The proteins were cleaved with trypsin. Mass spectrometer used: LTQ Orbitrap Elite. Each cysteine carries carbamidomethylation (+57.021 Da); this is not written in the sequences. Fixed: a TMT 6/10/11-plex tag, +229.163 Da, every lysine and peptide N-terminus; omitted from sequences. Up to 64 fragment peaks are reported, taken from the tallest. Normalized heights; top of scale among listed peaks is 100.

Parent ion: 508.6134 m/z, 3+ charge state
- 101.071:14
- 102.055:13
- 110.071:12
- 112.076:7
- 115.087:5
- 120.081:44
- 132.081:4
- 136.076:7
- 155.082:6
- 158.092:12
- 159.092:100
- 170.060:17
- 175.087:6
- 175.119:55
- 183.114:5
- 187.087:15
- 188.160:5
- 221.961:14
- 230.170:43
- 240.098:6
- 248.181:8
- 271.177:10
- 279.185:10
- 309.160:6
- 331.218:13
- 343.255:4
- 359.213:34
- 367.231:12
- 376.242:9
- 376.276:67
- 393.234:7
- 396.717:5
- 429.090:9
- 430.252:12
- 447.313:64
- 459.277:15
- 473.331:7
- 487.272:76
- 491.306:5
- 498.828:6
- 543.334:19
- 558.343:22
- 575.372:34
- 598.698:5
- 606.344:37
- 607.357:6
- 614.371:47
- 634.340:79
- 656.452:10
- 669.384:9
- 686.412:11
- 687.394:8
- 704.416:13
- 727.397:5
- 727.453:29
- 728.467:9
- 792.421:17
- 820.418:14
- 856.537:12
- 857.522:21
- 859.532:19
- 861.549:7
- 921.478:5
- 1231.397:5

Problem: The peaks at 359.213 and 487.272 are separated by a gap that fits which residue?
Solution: Between the peaks lies a gap of 128.059, matching glutamine (Q), for which the residue mass is 128.059.

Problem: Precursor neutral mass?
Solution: Multiplying (m/z − 1.00728) by 3 gives a neutral mass of 1522.818 Da.

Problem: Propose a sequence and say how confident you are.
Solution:
#1 EQFWEQAK | secure

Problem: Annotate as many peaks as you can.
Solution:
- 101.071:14 immonium Q
- 102.055:13 immonium E
- 110.071:12 ?
- 112.076:7 ?
- 115.087:5 ?
- 120.081:44 immonium F
- 132.081:4 ?
- 136.076:7 ?
- 155.082:6 ?
- 158.092:12 ?
- 159.092:100 immonium W
- 170.060:17 ?
- 175.087:6 ?
- 175.119:55 ?
- 183.114:5 ?
- 187.087:15 ?
- 188.160:5 ?
- 221.961:14 ?
- 230.170:43 whole tag
- 240.098:6 ?
- 248.181:8 ?
- 271.177:10 ?
- 279.185:10 ?
- 309.160:6 ?
- 331.218:13 a1
- 343.255:4 ?
- 359.213:34 b1
- 367.231:12 ?
- 376.242:9 ?
- 376.276:67 y1
- 393.234:7 ?
- 396.717:5 ?
- 429.090:9 ?
- 430.252:12 ?
- 447.313:64 y2
- 459.277:15 a2
- 473.331:7 ?
- 487.272:76 b2
- 491.306:5 ?
- 498.828:6 ?
- 543.334:19 ?
- 558.343:22 y3-NH3
- 575.372:34 y3
- 598.698:5 ?
- 606.344:37 a3
- 607.357:6 ?
- 614.371:47 ?
- 634.340:79 b3
- 656.452:10 ?
- 669.384:9 ?
- 686.412:11 ?
- 687.394:8 y4-NH3
- 704.416:13 y4
- 727.397:5 ?
- 727.453:29 ?
- 728.467:9 ?
- 792.421:17 a4
- 820.418:14 b4
- 856.537:12 ?
- 857.522:21 ?
- 859.532:19 ?
- 861.549:7 ?
- 921.478:5 ?
- 1231.397:5 ?

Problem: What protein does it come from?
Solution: Drebrin (Dbn1, Q07266), residues 178 to 185.

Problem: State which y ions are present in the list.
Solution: y1, y2, y3 and y4.

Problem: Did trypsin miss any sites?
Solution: Missed sites: 0.